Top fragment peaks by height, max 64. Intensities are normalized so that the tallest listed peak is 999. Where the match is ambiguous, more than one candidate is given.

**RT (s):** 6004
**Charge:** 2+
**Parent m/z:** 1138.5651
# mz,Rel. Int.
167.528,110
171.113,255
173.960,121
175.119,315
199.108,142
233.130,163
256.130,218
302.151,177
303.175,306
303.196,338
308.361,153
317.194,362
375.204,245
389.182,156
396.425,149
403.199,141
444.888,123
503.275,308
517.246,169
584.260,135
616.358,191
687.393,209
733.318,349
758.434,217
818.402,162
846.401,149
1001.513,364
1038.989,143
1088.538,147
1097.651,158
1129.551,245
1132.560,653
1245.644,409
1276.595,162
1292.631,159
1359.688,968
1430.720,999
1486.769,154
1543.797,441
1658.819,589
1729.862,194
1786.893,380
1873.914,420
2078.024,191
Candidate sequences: {"TPGFSGADLQNLM[Oxidation]NEAAILAAR": 0.60}
Neutral mass: 2275.116 Da
Ion assignments: y13 = 1430.720, y18 = 1873.914, y17 = 1786.893, y3 = 317.194, b8 = 733.318, y1 = 175.119, a2 = 171.113, precursor-H2O^2+ = 1129.551, a4 = 375.204, b3 = 256.130, y16 = 1729.862, y20 = 2078.024, PGF internal = 302.151, a9 = 818.402, PGFS internal = 389.182, b9 = 846.401, b2 = 199.108, b4 = 403.199

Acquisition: The sample: material: groundwater filter biomass (0.2 µm); setting: karstic carbonate rock aquifer groundwater; extract: phenol-chloroform protein extract, in-gel tryptic digest. Proteolysis was carried out with trypsin. MS instrument: Q Exactive HF | fragmentation: HCD.